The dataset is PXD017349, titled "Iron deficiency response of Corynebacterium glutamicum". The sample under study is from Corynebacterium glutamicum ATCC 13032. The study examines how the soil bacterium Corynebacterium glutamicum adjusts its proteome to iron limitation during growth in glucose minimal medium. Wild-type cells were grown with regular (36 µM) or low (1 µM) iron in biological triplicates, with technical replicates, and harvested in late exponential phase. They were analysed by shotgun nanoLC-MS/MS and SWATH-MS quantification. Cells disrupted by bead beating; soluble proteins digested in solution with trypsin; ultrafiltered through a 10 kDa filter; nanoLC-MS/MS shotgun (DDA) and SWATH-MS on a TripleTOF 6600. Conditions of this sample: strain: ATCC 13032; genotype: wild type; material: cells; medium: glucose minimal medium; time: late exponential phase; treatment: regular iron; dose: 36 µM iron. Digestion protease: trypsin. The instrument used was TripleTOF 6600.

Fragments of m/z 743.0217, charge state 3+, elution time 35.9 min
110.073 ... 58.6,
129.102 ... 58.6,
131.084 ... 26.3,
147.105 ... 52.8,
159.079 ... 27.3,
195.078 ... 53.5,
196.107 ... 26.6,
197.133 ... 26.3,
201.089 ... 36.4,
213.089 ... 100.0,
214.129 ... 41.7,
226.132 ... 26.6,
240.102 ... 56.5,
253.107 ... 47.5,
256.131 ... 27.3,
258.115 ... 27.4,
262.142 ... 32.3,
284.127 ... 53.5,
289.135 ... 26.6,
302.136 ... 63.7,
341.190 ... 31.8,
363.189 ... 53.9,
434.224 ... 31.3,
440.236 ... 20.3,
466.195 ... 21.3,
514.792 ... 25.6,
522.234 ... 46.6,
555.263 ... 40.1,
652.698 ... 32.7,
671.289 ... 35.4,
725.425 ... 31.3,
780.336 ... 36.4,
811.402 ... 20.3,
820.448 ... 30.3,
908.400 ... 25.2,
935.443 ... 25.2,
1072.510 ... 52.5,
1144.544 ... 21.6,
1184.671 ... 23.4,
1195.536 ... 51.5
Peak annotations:
m/z 262.14: y2
m/z 363.19: y3
m/z 434.22: y4
m/z 935.44: y9
m/z 1072.51: y10
m/z 302.14: b3
m/z 129.10: y1-H2O
m/z 213.09: b2-H2O
m/z 284.13: b3-H2O
m/z 522.23: internal PTAHD
m/z 110.07: imm H
Rank 1: (ac)-TSAEQIVDPTAHDSGNKATDK (0.90)
Molecular formula: C91H147N27O38
Bond coverage: 6 of 20
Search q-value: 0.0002
From protein: Protocatechuate 3,4-dioxygenase beta subunit (Cgl2402, Q8NN11)
Residues: 2-22
Species: Corynebacterium glutamicum
Order taken from the database: T1-A3, E4-A11, D13-K17, D20-K21